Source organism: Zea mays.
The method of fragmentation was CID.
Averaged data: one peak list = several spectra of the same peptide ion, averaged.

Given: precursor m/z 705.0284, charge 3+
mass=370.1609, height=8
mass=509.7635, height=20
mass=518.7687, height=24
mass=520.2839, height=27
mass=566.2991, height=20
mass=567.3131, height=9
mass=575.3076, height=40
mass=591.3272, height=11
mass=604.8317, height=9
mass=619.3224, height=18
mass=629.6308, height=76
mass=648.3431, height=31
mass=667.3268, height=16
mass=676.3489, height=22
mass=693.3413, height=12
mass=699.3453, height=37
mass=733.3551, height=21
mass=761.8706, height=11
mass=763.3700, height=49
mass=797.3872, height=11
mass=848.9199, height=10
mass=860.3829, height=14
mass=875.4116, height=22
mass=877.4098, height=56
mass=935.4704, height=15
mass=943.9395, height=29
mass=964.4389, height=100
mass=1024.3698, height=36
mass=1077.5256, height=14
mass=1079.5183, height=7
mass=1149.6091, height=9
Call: LIHDDKGGVTISNDGATIMR (99%)
PTMs: none
Monoisotopic mass: 2112.0634 Da
Matched intensity: 83%
Bonds covered: 10 of 19
Residues whose order the peaks leave open: D4-V9, T17-R20
Annotated peaks: {"b10-H2O++": 509.7635, "b10++": 518.7687, "y4": 520.2839, "b11-H2O++": 566.2991, "b11++": 575.3076, "y5": 591.3272, "y18+++": 629.6308, "y6": 648.3431, "b13-NH3++": 667.3268, "parent-NH3+++": 699.3453, "b14++": 733.3551, "b15++": 761.8706, "y7": 763.3700, "b16++": 797.3872, "y8-NH3": 860.3829, "y17++": 875.4116, "y8": 877.4098, "b9": 935.4704, "y18++": 943.9395, "y9": 964.4389, "y10": 1077.5256, "b11": 1149.6091}